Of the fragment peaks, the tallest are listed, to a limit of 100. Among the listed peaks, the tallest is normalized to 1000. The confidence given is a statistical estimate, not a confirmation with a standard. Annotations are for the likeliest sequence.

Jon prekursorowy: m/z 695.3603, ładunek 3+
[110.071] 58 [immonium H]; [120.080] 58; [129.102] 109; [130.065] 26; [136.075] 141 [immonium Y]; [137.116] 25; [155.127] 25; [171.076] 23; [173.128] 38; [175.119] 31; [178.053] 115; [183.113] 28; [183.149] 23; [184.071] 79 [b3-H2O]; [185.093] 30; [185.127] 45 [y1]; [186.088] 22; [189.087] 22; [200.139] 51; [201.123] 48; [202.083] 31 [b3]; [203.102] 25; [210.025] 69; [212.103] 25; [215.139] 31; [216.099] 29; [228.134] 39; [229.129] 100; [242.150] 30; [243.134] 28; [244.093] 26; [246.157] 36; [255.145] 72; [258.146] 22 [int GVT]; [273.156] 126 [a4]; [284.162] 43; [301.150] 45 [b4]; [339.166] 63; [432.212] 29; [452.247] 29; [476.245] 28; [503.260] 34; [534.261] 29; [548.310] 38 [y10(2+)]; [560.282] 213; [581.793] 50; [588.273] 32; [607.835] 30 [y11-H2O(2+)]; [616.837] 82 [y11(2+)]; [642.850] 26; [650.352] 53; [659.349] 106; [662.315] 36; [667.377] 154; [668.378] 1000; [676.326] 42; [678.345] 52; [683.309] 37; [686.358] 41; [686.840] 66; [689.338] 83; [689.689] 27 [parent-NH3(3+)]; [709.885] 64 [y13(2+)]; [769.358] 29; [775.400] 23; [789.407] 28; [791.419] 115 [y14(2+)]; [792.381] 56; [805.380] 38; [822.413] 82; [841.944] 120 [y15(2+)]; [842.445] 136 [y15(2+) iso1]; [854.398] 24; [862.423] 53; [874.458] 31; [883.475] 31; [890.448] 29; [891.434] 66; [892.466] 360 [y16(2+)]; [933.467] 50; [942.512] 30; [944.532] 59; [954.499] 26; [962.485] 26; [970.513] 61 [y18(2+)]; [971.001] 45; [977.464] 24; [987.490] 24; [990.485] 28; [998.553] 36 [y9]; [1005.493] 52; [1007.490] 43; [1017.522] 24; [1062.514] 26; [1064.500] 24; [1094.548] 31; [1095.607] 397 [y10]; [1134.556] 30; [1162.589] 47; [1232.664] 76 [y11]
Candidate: GSGVTTYSVHPGTVQSELVR[Label:13C(6)15N(4)] (confidence 99%)
Theoretical neutral mass: 2083.0574 Da
Explained intensity: 32%
Measured neutral mass: 2083.059 Da
Order taken from the database: G1-S2, S8-V9, G12-V19

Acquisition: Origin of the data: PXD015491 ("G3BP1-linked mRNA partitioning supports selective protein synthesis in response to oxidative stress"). This sample is of Homo sapiens origin. The sample: strain: PC-3; material: cells; extract: streptavidin pull-down of APEX-biotinylated proteins; silac mix: light empty-vector APEX control and heavy APEX-G3BP1. Digested with trypsin. Spectra from Orbitrap Fusion Lumos, fragmentation method HCD.